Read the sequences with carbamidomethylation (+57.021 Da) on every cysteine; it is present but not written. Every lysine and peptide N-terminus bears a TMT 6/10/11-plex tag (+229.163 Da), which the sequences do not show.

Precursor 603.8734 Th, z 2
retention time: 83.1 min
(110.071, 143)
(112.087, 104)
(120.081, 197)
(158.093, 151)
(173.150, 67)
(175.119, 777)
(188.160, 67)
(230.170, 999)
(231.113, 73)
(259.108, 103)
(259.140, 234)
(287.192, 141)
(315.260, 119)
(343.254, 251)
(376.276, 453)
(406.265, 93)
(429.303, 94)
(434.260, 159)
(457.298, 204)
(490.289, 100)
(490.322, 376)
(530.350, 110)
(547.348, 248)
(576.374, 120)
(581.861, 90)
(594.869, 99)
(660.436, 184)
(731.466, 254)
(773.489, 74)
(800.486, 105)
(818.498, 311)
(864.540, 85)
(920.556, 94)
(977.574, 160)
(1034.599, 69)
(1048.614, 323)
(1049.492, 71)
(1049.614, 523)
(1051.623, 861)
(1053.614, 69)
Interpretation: GFLLASLTR [99%]
Monoisotopic mass: 1205.7335 Da; Precursor mass error: -1.0 ppm; Share of listed intensity explained: 46%; Bonds covered: 6 of 8; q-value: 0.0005; Measured neutral mass: 1205.732 Da; Stretches of unproven order: L4-A5, L7-T8
Fragment ions: 112.087 imm(R-NH3) | 120.081 imm(F) | 158.093 y1-NH3 | 175.119 y1 | 230.170 tag ion | 259.140 y2-NH3 | 287.192 b1 | 406.265 a2 | 434.260 b2 | 547.348 b3 | 594.869 precursor-H2O^2+ | 731.466 b5 | 773.489 y7 | 800.486 b6-H2O | 818.498 b6 | 920.556 y8

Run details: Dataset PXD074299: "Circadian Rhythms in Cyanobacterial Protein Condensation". The sample was sourced from Synechococcus elongatus PCC 7942 = FACHB-805. Sample conditions: strain: PCC 7942; time: dusk; extract: insoluble pellet fraction. The digestion used trypsin. Fragmentation was carried out by HCD, with Orbitrap Fusion Lumos as the instrument.